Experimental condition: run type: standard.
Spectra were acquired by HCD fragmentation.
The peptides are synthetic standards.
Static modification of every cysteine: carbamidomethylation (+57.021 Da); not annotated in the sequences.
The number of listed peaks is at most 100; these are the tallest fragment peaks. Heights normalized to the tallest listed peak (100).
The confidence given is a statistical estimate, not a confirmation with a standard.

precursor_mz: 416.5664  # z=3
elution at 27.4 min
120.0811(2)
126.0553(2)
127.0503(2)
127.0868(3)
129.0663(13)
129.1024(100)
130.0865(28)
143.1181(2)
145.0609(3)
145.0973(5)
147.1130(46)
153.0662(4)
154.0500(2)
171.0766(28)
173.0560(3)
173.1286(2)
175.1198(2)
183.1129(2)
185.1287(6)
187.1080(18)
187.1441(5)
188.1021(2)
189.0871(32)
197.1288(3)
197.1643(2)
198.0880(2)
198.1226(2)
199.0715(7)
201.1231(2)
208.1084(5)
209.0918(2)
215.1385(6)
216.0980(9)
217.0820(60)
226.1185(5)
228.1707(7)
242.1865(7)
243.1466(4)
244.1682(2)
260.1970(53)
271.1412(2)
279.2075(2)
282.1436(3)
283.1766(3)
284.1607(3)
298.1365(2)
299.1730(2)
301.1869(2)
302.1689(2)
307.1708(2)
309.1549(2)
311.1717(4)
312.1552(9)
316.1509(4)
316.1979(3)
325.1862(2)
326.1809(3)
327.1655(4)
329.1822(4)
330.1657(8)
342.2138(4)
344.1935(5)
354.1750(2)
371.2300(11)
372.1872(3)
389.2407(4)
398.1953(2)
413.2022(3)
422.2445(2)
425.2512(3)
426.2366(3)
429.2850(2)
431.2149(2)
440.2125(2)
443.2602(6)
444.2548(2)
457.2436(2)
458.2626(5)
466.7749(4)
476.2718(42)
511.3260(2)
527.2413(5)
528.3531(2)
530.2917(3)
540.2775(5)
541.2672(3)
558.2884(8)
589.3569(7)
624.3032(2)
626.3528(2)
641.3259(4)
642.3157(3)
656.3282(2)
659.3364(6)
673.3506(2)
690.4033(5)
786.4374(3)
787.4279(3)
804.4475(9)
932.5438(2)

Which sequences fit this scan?
TDVKNTLSEIK (99%)

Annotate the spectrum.
129.1024 y1-H2O | 217.0820 b2 | 260.1970 y2 | 147.1130 y1 | 476.2718 y4 | 189.0871 a2 | 130.0865 y1-NH3 | 371.2300 y3-H2O | 312.1552 int LSE-H2O | 804.4475 y7 | 216.0980 int NT | 330.1657 int LSE | 558.2884 b5 | 199.0715 b2-H2O | 242.1865 y2-H2O | 228.1707 int VK | 589.3569 y5 | 443.2602 int VKNT | 215.1385 int TL | 659.3364 b6 | 458.2626 y4-H2O | 187.1441 int TL-CO | 540.2775 b5-H2O | 344.1935 int KNT | 690.4033 y6 | 243.1466 int KN | 641.3259 b6-H2O | 389.2407 y3 | 316.1509 b3 | 342.2138 int VKN | 311.1717 int NTL-H2O | 329.1822 int NTL | 466.7749 y8++ | 426.2366 b4-H2O | 786.4374 y7-H2O | 197.1288 int TL-H2O | 541.2672 b5-NH3 | 326.1809 int KNT-H2O | 787.4279 y7-NH3 | 284.1607 int TLS-H2O | 530.2917 a5 | 642.3157 b6-NH3 | 198.0880 int NT-H2O | 201.1231 int LS | 183.1129 int LS-H2O | 431.2149 int TLSE | 302.1689 int TLS | 173.1286 int LS-CO | 188.1021 int NT-CO | 298.1365 b3-H2O | 932.5438 y8 | 457.2436 int DVKN

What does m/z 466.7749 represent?
The m/z 466.7749 peak is y8++, meaning the last 8 residues (KNTLSEIK), charge 2+.

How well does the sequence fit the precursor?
+0.4 ppm, based on a calculated m/z of 416.5662.

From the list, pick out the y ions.
y1, y2, y3, y4, y5, y6, y7 and y8.

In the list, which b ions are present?
b2, b3, b5 and b6.